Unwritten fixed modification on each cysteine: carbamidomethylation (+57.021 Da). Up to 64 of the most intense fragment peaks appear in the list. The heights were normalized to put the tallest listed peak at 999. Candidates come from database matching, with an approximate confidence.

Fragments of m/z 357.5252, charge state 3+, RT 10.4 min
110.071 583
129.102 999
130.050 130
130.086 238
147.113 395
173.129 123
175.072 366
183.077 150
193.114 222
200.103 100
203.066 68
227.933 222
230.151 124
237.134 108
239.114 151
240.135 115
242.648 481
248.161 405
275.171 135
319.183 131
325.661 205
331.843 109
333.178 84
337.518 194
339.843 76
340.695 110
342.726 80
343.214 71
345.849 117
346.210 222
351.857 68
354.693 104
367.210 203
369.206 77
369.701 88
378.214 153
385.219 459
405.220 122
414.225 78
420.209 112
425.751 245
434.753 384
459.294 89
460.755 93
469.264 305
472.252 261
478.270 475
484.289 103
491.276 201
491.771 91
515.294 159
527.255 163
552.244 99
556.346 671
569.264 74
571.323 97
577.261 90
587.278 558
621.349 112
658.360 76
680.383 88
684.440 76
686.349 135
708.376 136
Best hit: DSIRDVHTK
Probability: 0.99
Formula: C44H75N15O16; Error: +2.0 ppm; Explained intensity: 61%; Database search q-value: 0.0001; Protein match: 5'-nucleotidase domain-containing protein 3 (Nt5dc3, A0AAX6QVM3); Organism: Heterocephalus glaber; Measured neutral mass: 1069.554 Da; Order not fixed by the main ion series: none
Fragment matches: 110.071 = imm. H | 129.102 = y1-H2O | 130.086 = y1-NH3 | 147.113 = y1 | 175.072 = a2 | 193.114 = y3++ | 203.066 = b2 | 230.151 = y2-H2O | 237.134 = VH internal | 239.114 = HT internal | 242.648 = y4++ | 248.161 = y2 | 319.183 = y8+++ | 367.210 = y3-H2O | 369.206 = y6-H2O++ | 369.701 = y6-NH3++ | 378.214 = y6++ | 385.219 = y3 | 425.751 = y7-H2O++ | 434.753 = y7++ | 469.264 = y8-H2O++ | 472.252 = b4 | 478.270 = y8++ | 484.289 = y4 | 569.264 = b5-H2O | 587.278 = b5 | 686.349 = b6
Looks chimeric with: AQGEKPLAGAK/3 at m/z 357.21, with 200.103 = b2 | 275.171 = y3 | 346.210 = y4 | 459.294 = y5 | 556.346 = y6 | 684.440 = y7

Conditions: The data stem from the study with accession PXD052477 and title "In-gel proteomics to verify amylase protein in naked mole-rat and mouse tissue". Organisms in this study: Mus musculus and Heterocephalus glaber. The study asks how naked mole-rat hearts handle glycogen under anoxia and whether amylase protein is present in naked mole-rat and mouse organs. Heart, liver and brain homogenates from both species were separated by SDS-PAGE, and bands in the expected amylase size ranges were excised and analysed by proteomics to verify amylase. Proteins were proteolysed with trypsin. The mass spectrometer used was Orbitrap Exploris 480, with HCD as the fragmentation method.